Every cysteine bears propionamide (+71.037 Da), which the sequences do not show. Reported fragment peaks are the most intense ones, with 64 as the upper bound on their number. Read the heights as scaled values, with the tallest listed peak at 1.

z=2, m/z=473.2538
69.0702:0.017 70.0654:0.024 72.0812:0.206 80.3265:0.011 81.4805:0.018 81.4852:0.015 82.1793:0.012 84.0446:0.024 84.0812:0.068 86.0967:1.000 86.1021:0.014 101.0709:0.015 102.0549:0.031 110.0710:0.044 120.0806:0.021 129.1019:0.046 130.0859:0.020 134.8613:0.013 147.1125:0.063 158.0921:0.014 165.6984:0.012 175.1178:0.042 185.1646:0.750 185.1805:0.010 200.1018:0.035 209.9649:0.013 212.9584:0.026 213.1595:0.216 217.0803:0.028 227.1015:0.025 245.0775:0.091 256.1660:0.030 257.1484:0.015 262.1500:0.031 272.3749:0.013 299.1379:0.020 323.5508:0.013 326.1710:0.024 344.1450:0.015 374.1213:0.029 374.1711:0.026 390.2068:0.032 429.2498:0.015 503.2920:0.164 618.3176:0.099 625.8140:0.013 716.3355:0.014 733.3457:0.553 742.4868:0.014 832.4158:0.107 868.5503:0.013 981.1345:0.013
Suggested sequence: IVDDLQSR
Probability: 99%
Bonds covered: 7 of 7
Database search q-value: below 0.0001
Protein: Phosphopantothenate--cysteine ligase (PPCS, A0A3S5ZP75)
Position in protein: 295-302
Protein's organism: Bos taurus
Precursor neutral mass: 944.493 Da
Residues the ladder does not order: none
Assignments:
72.08	V immonium
84.04	Q-NH3 immonium
86.10	L/I immonium
101.07	Q immonium
158.09	y1-NH3
175.12	y1
185.16	a2
213.16	b2
262.15	y2
344.15	DDL internal
390.21	y3
503.29	y4
618.32	y5
733.35	y6
832.42	y7

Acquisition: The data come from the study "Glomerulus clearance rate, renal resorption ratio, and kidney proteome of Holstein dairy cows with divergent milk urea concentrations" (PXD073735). The analysed material came from Bos taurus. Sample details: strain: German Holstein; material: kidney cortex and medulla; medium: total mixed ration, 15% crude protein. The enzyme used for digestion was trypsin. Instrument: Q Exactive HF.